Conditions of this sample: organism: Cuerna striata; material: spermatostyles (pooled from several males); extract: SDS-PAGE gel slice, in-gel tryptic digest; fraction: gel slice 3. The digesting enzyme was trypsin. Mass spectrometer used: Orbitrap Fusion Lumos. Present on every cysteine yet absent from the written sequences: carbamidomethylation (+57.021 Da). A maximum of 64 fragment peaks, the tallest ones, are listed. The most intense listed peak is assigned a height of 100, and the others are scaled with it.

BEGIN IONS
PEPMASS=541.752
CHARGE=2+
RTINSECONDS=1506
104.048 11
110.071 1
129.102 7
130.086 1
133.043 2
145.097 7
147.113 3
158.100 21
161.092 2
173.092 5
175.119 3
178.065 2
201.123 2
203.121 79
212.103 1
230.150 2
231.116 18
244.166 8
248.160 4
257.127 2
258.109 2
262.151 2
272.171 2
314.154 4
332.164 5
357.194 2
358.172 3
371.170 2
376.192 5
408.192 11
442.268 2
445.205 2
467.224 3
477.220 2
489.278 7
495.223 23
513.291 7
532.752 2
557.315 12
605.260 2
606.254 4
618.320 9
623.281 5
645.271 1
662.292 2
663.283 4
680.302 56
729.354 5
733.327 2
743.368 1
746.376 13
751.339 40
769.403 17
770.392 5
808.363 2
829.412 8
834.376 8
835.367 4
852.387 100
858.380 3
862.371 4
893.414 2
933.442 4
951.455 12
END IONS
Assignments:
147.113,y1 +K
248.160,y2 +T
408.192,y3 +C
495.223,y4 +S
623.281,y5 +Q
680.302,y6 +G
751.339,y7 +A
852.387,y8 +T
951.455,y9 +V
231.116,b2 +MV
332.164,b3 +T
129.102,y1-H2O
130.086,y1-NH3
230.150,y2-H2O
606.254,y5-NH3
662.292,y6-H2O
733.327,y7-H2O
834.376,y8-H2O
835.367,y8-NH3
933.442,y9-H2O
467.224,y9-H2O^2
314.154,b3-H2O
203.121,a2
145.097,int. TA-CO
173.092,int. TA
201.123,int. VT
257.127,int. AGQ
358.172,int. TAGQ
133.043,Imm-C(cam)
Top hit: MVTAGQSCTK
Confidence: 99%
PTMs: only the fixed ones
Explained intensity: 71%
Bond coverage: 9 of 9
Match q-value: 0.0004
Protein match: Fructose-bisphosphate aldolase (g.16778, A0A1B6GBI6)
Measured neutral mass: 1081.489 Da
Specificity: one end was not made by the enzyme